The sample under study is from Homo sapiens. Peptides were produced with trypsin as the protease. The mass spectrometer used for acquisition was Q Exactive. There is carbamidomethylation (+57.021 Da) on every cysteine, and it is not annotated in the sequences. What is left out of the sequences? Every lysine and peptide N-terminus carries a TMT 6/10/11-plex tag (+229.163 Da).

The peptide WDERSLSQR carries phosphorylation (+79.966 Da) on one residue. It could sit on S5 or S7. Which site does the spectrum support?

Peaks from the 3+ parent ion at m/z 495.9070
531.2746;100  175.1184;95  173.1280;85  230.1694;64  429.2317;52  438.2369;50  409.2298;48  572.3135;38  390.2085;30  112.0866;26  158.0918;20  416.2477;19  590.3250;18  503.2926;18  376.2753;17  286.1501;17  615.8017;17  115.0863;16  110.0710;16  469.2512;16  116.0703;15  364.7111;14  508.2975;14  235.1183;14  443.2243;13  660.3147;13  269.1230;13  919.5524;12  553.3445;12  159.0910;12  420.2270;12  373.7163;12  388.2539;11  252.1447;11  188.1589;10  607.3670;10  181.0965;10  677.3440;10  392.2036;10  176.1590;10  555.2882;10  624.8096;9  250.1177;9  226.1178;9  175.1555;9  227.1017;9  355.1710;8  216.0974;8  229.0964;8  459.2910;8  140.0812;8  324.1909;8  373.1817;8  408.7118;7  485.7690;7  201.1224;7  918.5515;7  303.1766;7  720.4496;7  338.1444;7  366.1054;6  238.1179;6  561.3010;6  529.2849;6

The ion evidence from y3 at 390.2085 and y4 at 503.2926 matches a modified S5 and not a modification on S7. So it is S5: WDERS(ph)LSQR.

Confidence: 0.99
Explained peaks:
| m/z | ion |
|---|---|
| 531.2746 | b2 |
| 175.1184 | y1 |
| 173.1280 | internal LS-CO |
| 230.1694 | cleaved tag |
| 429.2317 | y7-H3PO4++ |
| 572.3135 | y5-H3PO4 |
| 390.2085 | y3 |
| 112.0866 | imm(R-NH3) |
| 158.0918 | y1-NH3 |
| 416.2477 | b1 |
| 503.2926 | y4 |
| 286.1501 | y2-NH3 |
| 364.7111 | y6-H3PO4++ |
| 443.2243 | b5-H3PO4++ |
| 660.3147 | b3 |
| 159.0910 | imm(W) |
| 388.2539 | a1 |
| 216.0974 | internal SQ |
| 373.1817 | y3-NH3 |
| 408.7118 | b4++ |
| 201.1224 | internal LS |
| 303.1766 | y2 |